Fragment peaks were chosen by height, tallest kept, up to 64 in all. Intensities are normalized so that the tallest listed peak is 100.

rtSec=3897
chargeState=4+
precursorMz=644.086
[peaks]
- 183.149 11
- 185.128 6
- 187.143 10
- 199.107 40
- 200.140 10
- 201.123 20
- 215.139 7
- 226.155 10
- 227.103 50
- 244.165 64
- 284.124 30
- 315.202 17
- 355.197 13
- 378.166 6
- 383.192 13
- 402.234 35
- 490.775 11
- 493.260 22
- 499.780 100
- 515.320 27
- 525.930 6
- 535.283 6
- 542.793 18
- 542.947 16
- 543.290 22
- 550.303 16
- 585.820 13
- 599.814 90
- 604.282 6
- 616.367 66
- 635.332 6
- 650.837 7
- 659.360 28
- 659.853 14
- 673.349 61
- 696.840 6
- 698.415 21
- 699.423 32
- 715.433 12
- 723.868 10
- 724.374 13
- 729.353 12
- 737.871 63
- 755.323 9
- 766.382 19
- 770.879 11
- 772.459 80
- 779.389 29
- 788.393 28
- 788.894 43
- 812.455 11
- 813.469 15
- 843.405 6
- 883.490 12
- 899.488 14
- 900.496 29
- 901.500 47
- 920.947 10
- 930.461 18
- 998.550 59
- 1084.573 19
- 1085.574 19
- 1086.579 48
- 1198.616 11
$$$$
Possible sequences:
- KLALGYSHDVNFETPEGVTISAPK: 99%
Calculated monoisotopic mass: 2572.3173 Da
Explained intensity: 77%
Bond coverage: 15 of 23
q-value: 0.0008
Protein match: Large ribosomal subunit protein uL6 (rplF, A1B042)
Organism: Paracoccus denitrificans
Neutral mass: 2572.315 Da
Identified fragments: y2 (244.17), y3 (315.20), y4 (402.23), y5 (515.32), y6 (616.37), y7 (715.43), y8 (772.46), y9 (901.50), y10 (998.55), y10²⁺ (499.78), y11²⁺ (550.30), y17²⁺ (920.95), b9²⁺ (493.26), b10 (1084.57), b10²⁺ (542.79), b11 (1198.62), b11²⁺ (599.81), b12²⁺ (673.35), b13²⁺ (737.87), b14²⁺ (788.39), b14³⁺ (525.93), y2-H2O (226.16), y7-NH3 (698.42), y9-H2O (883.49), y10-H2O²⁺ (490.78), b13-NH3²⁺ (729.35), b14-H2O²⁺ (779.39), int(LA) (185.13), int(TI-CO) (187.14), int(TP) (199.11), int(VT) (201.12), int(TI) (215.14), int(PE) (227.10), int(PEG) (284.12), int(FET) (378.17), int(PEGV) (383.19), b10²⁺ 13C (543.29), b14²⁺ 13C (788.89), b10 13C (1085.57)

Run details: The sample originates from Paracoccus denitrificans SD1. Recorded for this sample: material: cells. Proteins were cut into peptides with trypsin. Acquired on Orbitrap Exploris 480 with HCD.